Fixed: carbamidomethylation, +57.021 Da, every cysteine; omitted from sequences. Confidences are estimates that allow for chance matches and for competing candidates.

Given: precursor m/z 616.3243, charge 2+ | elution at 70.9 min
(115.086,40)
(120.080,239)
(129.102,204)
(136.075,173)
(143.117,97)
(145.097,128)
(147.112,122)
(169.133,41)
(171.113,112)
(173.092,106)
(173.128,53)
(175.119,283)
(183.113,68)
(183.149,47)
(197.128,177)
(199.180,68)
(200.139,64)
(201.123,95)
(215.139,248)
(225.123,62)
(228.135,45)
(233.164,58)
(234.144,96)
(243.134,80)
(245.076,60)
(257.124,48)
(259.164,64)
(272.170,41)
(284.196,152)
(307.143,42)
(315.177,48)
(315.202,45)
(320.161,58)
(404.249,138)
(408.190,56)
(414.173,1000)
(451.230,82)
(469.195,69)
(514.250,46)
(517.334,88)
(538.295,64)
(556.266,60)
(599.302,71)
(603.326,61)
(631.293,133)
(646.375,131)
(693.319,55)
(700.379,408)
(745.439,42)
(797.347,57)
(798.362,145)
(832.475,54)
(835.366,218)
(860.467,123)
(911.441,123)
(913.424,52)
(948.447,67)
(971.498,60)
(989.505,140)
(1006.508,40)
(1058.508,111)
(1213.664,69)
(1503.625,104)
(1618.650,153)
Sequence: ELEDVEIGISK
Confidence: 0.99
Molecular formula: C53H90N12O21; Calculated mass: 1230.6343 Da; Precursor error: -0.2 ppm; Matched intensity: 23%; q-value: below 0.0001; Protein: Uncharacterized protein (g.10496, A0A1B6FNT3); Location: 815-825; Measured neutral mass: 1230.634 Da; Order not fixed by the main ion series: E1-L2, G8-I9
Annotation: 215.139 a2, 129.102 y1-H2O, 989.505 y9, 404.249 y4, 646.375 y6, 860.467 y8, 147.112 y1, 234.144 y2, 517.334 y5, 243.134 b2, 469.195 b4-H2O, 225.123 b2-H2O, 971.498 y9-H2O, 315.177 y6-NH3++, 745.439 y7

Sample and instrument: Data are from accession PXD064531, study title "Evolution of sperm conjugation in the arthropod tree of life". Spermatostyles microdissected from seminal vesicles, sperm removed, solubilised in Laemmli buffer, separated by SDS-PAGE into 4 slices, in-gel trypsin digestion; nanoLC C18 90 min gradient on Orbitrap Fusion Lumos, data-dependent top-20 CID MS/MS. Conditions of this sample: organism: Cuerna striata; material: spermatostyles (pooled from several males); extract: SDS-PAGE gel slice, in-gel tryptic digest; fraction: gel slice 2. Proteins were cut into peptides with trypsin. Measured on Orbitrap Fusion Lumos.